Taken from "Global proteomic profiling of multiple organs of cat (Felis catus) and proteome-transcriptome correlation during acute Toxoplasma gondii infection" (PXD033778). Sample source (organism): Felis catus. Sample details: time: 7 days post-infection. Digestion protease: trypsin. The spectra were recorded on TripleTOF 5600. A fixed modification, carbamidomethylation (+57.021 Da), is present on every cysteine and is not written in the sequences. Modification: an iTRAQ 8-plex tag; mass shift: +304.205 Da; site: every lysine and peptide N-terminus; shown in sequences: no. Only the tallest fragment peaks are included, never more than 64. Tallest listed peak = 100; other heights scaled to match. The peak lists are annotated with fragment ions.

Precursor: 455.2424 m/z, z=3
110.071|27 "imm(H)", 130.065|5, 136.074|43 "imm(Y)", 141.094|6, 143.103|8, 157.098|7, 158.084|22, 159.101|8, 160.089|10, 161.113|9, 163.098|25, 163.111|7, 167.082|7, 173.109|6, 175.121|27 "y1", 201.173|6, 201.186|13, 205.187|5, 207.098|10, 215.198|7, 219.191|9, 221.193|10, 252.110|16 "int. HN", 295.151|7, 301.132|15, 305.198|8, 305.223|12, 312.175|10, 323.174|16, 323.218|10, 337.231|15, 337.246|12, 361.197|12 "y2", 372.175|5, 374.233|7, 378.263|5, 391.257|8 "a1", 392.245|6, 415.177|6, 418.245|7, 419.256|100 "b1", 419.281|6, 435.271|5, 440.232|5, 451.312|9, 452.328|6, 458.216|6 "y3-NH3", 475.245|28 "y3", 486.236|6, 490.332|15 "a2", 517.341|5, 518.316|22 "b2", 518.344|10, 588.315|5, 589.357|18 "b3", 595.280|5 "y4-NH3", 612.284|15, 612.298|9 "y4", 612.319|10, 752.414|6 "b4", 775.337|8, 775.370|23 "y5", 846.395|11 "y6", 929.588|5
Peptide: NVAYHNWR - 99%
Chemical formula: C55[13C]7H90N19[15N]O15; Monoisotopic mass: 1362.7100 Da; Explained intensity: 47%; Cleavages seen: 7 of 7; Protein: Phosphodiesterase (PDE5A, A0ABI7XKT9); Location: 599-606; Taxon: Felis catus; Residues the ladder does not order: none